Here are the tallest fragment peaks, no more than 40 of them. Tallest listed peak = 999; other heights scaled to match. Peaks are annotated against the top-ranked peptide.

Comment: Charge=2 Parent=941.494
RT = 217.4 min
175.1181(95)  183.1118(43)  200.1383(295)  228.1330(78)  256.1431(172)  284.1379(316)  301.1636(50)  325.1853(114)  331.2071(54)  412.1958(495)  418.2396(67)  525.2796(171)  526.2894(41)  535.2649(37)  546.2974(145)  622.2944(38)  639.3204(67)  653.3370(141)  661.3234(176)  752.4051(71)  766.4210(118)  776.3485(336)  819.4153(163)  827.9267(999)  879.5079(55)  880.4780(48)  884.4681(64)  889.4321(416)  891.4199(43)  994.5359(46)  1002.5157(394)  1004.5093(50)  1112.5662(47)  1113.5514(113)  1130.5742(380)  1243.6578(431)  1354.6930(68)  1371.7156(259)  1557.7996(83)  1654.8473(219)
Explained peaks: 175.1181 -> y(1) +R, 331.2071 -> y(3) +GV, 418.2396 -> y(4) +S, 546.2974 -> y(5) +Q, 661.3234 -> y(6) +D, 776.3485 -> y(7) +D, 889.4321 -> y(8) +L, 1002.5157 -> y(9) +L, 1130.5742 -> y(10) +Q, 1243.6578 -> y(11) +L, 1371.7156 -> y(12) +Q, 1557.7996 -> y(13) +W, 1654.8473 -> y(14) +P, 827.9267 -> y(14)++, 884.4681 -> y(15)++ +L, 228.1330 -> b(2) +NL, 325.1853 -> b(3) +P, 639.3204 -> b(5) +WQ, 752.4051 -> b(6) +L, 1112.5662 -> y(10)-H2O, 1113.5514 -> y(10)-NH3, 1354.6930 -> y(12)-NH3, 819.4153 -> y(14)-NH3++, 622.2944 -> b(5)-NH3, 200.1383 -> a(2), 256.1431 -> int. PW-CO, 284.1379 -> int. PW, 412.1958 -> int. PWQ, 525.2796 -> int. LPWQ, 653.3370 -> int. PWQLQ, 766.4210 -> int. PWQLQL
Interpretation: NLPWQLQLLDDQSGVR [99%]
Modified residues: none
Monoisotopic mass: 1880.9745 Da
Share of listed intensity explained: 94%
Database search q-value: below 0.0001
Neutral mass: 1880.973 Da
Residues the ladder does not order: G14-V15

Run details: Sample conditions: organism: Synechococcus; treatment: cyanophage infection. Peptides were produced with trypsin as the protease. Note that the data were acquired on Q Exactive with HCD fragmentation.